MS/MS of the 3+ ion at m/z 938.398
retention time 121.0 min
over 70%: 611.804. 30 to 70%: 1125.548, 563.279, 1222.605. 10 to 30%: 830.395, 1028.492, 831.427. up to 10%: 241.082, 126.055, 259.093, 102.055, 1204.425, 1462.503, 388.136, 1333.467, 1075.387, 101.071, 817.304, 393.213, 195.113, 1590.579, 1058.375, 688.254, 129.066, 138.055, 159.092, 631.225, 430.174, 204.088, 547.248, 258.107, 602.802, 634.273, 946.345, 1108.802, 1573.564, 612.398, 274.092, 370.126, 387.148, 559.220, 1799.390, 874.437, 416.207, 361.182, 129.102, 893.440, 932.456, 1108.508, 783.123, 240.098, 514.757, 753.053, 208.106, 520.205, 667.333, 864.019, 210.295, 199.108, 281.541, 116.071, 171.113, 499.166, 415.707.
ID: WENEEEEEEEEQPPPTPVSGEEGR picked at isotope +1 (90%)
Theoretical neutral mass: 2811.1631 Da; Matched intensity: 84%; Species: Homo sapiens; Measured neutral mass: 2812.172 Da (M+1 peak); Order not fixed by the main ion series: W1-N3, P15-T16, P17-V18, G20-E21, E22-R24
Peak labels: y3 361.182, y5 547.248, y6 634.273, y8 830.395, y8++ 415.707, y10 1028.492, y10++ 514.757, y11 1125.548, y11++ 563.279, y12 1222.605, y12++ 611.804, b3 430.174, b4 559.220, b5 688.254, b6 817.304, b7 946.345, b8 1075.387, b9 1204.425, b10 1333.467, b11 1462.503, b12 1590.579, y11-NH3 1108.508, y12-H2O++ 602.802, y13-NH3++ 667.333, b8-NH3 1058.375, b12-NH3 1573.564, internal PT-CO 171.113, internal PP 195.113, internal PT 199.108, internal EQ-H2O 240.098, internal EE-H2O 241.082, internal EQ 258.107, internal EE 259.093, internal EEE-H2O 370.126, internal EEQ 387.148, internal EEE 388.136, internal PPPT 393.213, immonium Q 101.071, immonium E 102.055, immonium W 159.092, y8++ isotope 416.207

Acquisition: Organism(s): Homo sapiens. Conditions of this sample: fraction: 01. The enzyme used for digestion was trypsin. Spectra were acquired by HCD fragmentation.